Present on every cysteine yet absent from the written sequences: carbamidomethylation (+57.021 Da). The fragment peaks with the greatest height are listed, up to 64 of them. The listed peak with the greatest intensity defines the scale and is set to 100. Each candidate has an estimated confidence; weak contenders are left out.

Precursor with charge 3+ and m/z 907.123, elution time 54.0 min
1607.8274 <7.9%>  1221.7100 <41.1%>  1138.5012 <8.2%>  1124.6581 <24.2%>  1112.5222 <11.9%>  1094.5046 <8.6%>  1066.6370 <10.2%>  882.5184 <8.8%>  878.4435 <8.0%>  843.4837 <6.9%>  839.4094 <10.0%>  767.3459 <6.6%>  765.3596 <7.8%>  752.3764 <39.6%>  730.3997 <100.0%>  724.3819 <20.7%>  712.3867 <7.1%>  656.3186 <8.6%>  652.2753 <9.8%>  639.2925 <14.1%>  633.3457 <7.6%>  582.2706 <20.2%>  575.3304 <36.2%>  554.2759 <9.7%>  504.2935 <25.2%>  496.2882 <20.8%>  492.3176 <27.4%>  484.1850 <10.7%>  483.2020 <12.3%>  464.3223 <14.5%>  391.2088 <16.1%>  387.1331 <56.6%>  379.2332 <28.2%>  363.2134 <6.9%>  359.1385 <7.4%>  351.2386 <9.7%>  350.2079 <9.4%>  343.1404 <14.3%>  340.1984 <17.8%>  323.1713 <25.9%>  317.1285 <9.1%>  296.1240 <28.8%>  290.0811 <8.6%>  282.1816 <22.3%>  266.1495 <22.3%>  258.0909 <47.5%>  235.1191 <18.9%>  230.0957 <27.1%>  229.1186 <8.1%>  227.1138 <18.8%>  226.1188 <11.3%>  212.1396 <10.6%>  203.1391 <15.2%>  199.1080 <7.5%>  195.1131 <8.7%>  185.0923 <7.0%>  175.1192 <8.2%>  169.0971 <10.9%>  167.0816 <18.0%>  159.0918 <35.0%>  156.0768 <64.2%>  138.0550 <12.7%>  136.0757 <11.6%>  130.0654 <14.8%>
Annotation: 730.3997 is y(7); 156.0768 is y(1); 387.1331 is int PCE; 1221.7100 is y(12); 575.3304 is int PHGVLA; 159.0918 is Imm-W; 379.2332 is int PPAL; 492.3176 is int PPALI; 323.1713 is int PPQ; 504.2935 is int PHGVL; 1124.6581 is y(11); 266.1495 is int PPA; 282.1816 is int PAL; 496.2882 is y(5); 582.2706 is int PPQCV; 227.1138 is y(2); 340.1984 is y(3); 391.2088 is int PHGV; 343.1404 is b(3)-H2O; 639.2925 is int PPQCVG; 483.2020 is int PPQC; 1112.5222 is b(10); 484.1850 is int PCEP; 652.2753 is int PCEPPA; 317.1285 is int CVG; 1094.5046 is b(10)-H2O; 1607.8274 is y(15); 633.3457 is y(6); 843.4837 is y(8)
Putative peptide: WSSPPQCVGIPCEPPALIPHGVLAH (0.90)
Backbone bonds with an ion: 10 of 24 | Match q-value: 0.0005 | Protein's organism: Equus caballus | Observed mass: 2718.347 Da | Cleavage: one end was not made by the enzyme | Stretches of unproven order: W1-I10, P11-E13, P15-L17, G21-V22

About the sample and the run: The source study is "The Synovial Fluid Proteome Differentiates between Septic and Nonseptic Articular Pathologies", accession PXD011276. Source species: Equus caballus. The sample: material: synovial fluid; health: healthy; collection: post mortem, abattoir; extract: ProteoMiner low-abundance protein enrichment, on-bead tryptic digest. Peptides were generated by digestion with trypsin. Instrument = Q Exactive.